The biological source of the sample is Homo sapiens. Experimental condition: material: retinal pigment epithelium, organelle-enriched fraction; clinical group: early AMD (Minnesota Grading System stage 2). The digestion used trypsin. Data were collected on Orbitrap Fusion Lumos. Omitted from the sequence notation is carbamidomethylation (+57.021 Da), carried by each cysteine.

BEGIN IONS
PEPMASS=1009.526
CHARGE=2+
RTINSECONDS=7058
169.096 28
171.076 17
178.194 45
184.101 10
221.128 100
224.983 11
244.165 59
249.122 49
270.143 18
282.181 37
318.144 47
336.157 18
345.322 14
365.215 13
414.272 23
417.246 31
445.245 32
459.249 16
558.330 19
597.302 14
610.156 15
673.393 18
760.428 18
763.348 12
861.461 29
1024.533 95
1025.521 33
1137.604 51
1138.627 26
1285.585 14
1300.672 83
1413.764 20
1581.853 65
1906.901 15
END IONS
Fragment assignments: 244.165: y2, 414.272: y4, 673.393: y7, 760.428: y8, 861.461: y9, 1024.533: y10, 1137.604: y11, 1300.672: y12, 1413.764: y13, 1581.853: y15, 249.122: b2, 336.157: b3, 318.144: b3-18, 221.128: a2, 169.096: PA internal, 270.143: TPA internal, 282.181: PAL internal, 445.245: PALY internal, 558.330: PALYI internal
First choice: TFSTPALYIYTSGTTGLPK
Estimated probability: 99%
Modified residues: none; Chemical formula: C94H144N20O29; Calculated monoisotopic mass: 2017.0408 Da; Protein match: Long-chain fatty acid transport protein 2 (SLC27A2, O14975); Residues: 215-233; Organism: Homo sapiens; Measured neutral mass: 2017.037 Da; Peptide ends: one end was not made by the enzyme; Order taken from the database: T1-F2, P5-A6, G13-T15, G16-L17, P18-K19